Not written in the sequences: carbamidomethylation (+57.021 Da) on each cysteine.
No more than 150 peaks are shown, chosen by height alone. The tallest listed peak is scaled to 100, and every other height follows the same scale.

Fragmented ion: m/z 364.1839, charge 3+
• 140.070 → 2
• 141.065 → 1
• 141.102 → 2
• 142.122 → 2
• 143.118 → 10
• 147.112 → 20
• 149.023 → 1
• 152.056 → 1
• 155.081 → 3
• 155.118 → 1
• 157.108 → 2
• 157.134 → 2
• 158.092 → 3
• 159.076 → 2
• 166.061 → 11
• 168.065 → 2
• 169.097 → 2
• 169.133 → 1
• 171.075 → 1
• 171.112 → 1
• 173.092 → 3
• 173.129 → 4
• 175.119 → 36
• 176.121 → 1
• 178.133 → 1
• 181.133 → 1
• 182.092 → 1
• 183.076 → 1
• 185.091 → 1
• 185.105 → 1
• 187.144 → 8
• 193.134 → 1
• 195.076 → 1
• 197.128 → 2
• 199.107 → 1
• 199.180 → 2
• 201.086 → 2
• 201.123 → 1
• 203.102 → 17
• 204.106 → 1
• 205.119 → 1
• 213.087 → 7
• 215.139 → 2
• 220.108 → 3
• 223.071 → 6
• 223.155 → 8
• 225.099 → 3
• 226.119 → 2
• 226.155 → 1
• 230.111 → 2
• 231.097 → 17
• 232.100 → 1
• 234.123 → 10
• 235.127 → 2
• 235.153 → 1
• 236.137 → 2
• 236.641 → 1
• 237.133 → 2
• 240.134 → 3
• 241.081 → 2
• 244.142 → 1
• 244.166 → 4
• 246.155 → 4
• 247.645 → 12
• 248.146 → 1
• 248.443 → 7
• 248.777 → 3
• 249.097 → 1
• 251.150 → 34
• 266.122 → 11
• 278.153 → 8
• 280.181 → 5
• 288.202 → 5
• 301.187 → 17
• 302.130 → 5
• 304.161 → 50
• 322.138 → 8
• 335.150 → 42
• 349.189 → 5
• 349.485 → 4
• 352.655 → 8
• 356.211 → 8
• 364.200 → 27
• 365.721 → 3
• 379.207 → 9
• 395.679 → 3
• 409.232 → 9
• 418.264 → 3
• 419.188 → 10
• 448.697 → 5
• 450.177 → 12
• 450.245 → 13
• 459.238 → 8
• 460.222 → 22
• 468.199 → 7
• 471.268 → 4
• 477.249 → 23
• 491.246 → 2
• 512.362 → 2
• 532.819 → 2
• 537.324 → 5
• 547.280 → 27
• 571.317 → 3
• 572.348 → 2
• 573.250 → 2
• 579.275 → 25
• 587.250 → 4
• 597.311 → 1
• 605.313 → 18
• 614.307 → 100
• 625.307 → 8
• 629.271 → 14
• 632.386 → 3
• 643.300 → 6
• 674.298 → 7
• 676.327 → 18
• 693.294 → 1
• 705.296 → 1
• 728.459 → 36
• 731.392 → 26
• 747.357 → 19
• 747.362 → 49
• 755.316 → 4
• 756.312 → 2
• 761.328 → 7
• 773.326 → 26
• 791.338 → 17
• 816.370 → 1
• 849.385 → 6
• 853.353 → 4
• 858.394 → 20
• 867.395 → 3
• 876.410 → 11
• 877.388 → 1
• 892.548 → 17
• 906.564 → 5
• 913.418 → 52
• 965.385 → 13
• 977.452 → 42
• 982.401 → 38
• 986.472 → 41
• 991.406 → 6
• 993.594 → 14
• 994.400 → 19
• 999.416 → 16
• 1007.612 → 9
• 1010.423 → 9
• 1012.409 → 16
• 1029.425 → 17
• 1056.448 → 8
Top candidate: ITEAEKN[+0.9840]ER
Chance of being right: 0.99
PTMs: deamidation on N7; Chemical formula: C44H75N13O19; Calculated mass: 1089.5302 Da; Precursor mass error: -0.3 ppm; Precursor neutral mass: 1089.530 Da; Residues whose order the peaks leave open: none
Peak identities:
175.119,y1
304.161,y2
419.188,y3
547.280,y4
676.327,y5
747.362,y6
876.410,y7
977.452,y8
215.139,b2
157.108,y1-H2O
158.092,y1-NH3
858.394,y7-H2O
197.128,b2-H2O
187.144,a2
176.121,y1 M+1

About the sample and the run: Sample species: Homo sapiens. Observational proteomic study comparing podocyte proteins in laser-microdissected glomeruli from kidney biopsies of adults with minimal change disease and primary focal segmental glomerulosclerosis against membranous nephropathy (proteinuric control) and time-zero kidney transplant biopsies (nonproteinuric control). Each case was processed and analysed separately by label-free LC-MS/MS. Sample details: material: kidney glomeruli (laser-microdissected, FFPE biopsy); clinical group: membranous nephropathy. Proteins were subjected to digestion with trypsin. Spectrometer: Q Exactive.